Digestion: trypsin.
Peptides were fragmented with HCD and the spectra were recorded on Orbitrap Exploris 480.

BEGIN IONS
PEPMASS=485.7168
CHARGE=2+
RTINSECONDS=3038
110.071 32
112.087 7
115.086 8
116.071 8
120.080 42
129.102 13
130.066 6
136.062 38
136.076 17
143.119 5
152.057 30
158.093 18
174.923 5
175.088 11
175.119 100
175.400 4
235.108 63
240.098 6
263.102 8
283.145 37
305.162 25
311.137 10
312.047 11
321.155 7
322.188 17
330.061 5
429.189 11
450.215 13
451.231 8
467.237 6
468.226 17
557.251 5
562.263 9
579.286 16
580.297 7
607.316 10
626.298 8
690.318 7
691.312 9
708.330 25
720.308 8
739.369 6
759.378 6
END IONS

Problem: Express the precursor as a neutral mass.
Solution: The value is 969.419 Da, the product of (m/z − 1.00728) and 2.

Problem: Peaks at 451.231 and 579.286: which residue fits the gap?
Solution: The distance between the peaks is 128.055, which fits the residue mass of glutamine (Q), 128.059.

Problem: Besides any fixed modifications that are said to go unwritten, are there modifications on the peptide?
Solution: None.

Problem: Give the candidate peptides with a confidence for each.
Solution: DFEQEFR
P(correct): 99%

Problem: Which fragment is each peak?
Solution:
  112.087 imm. R-NH3
  120.080 imm. F
  158.093 y1-NH3
  175.119 y1
  235.108 a2
  263.102 b2
  305.162 y2-NH3
  322.188 y2
  451.231 y3
  562.263 y4-NH3
  579.286 y4
  690.318 y5-H2O
  691.312 y5-NH3
  708.330 y5